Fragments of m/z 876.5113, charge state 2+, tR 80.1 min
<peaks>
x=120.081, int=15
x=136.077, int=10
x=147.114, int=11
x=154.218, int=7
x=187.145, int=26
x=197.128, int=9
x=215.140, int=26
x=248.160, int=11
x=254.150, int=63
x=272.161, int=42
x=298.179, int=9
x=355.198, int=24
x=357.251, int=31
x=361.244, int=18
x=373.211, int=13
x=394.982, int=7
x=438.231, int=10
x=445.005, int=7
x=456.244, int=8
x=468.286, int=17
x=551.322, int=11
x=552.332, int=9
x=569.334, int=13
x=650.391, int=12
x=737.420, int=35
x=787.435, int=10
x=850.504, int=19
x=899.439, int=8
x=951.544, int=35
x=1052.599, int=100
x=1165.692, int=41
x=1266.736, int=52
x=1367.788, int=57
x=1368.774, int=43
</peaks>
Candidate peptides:
#1 LTGLTTLTTLSFAALTK (confidence 0.99)
Modifications: none
Elemental formula: C80H138N18O25
Calculated monoisotopic mass: 1751.0081 Da
Precursor mass error: -0.0 ppm
Cleavages seen: 13 of 16
Taxon: Aspergillus oryzae
Measured neutral mass: 1751.008 Da
Residues whose order the peaks leave open: L1-T2, F12-A14
What each peak is:
<peaks>
x=120.081, int=15, id=Imm-F
x=136.077, int=10, id=none
x=147.114, int=11, id=y1
x=154.218, int=7, id=none
x=187.145, int=26, id=a2
x=197.128, int=9, id=b2-H2O
x=215.140, int=26, id=b2
x=248.160, int=11, id=y2
x=254.150, int=63, id=b3-H2O
x=272.161, int=42, id=b3
x=298.179, int=9, id=none
x=355.198, int=24, id=none
x=357.251, int=31, id=none
x=361.244, int=18, id=y3
x=373.211, int=13, id=int. TGLT
x=394.982, int=7, id=none
x=438.231, int=10, id=none
x=445.005, int=7, id=none
x=456.244, int=8, id=none
x=468.286, int=17, id=b5-H2O
x=551.322, int=11, id=none
x=552.332, int=9, id=none
x=569.334, int=13, id=b6-H2O
x=650.391, int=12, id=y6
x=737.420, int=35, id=y7
x=787.435, int=10, id=none
x=850.504, int=19, id=y8
x=899.439, int=8, id=none
x=951.544, int=35, id=y9
x=1052.599, int=100, id=y10
x=1165.692, int=41, id=y11
x=1266.736, int=52, id=y12
x=1367.788, int=57, id=y13
x=1368.774, int=43, id=none
</peaks>

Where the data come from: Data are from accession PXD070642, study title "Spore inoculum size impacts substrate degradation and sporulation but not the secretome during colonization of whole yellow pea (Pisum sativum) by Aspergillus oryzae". Species in the dataset: Lathyrus oleraceus and Aspergillus oryzae RIB40. The sample: material: aqueous extract of colonized pea; time: 7 days; medium: whole yellow pea (solid-state fermentation). Proteolysis: trypsin. Instrument = Orbitrap Exploris 480.